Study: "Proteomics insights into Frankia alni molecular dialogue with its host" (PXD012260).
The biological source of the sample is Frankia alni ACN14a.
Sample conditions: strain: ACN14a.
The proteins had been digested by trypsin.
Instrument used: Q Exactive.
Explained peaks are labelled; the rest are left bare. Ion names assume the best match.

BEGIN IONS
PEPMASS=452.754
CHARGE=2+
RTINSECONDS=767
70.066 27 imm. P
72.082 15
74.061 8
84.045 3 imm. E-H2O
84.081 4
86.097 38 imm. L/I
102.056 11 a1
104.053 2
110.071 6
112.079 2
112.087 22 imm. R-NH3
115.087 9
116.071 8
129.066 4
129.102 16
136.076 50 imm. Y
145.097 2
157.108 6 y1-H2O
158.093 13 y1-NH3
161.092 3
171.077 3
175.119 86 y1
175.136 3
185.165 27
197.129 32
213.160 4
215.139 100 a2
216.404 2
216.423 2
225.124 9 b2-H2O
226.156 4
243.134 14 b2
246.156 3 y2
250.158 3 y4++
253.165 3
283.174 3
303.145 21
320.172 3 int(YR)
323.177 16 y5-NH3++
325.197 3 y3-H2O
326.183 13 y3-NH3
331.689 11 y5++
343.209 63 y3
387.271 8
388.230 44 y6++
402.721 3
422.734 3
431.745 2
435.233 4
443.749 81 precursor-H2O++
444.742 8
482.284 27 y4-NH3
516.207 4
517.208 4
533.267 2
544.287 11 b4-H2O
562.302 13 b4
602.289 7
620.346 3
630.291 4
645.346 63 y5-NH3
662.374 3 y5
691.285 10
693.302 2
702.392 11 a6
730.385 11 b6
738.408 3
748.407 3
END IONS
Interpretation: EIYRPAR
Posterior probability: 0.99
Mods: none; Calculated monoisotopic mass: 903.4926 Da; Explained intensity: 75%; Source protein: Epoxide hydrolase (FRAAL3740, Q0RJC9); Position in protein: 338-344; Taxon: Frankia alni; Precursor neutral mass: 903.493 Da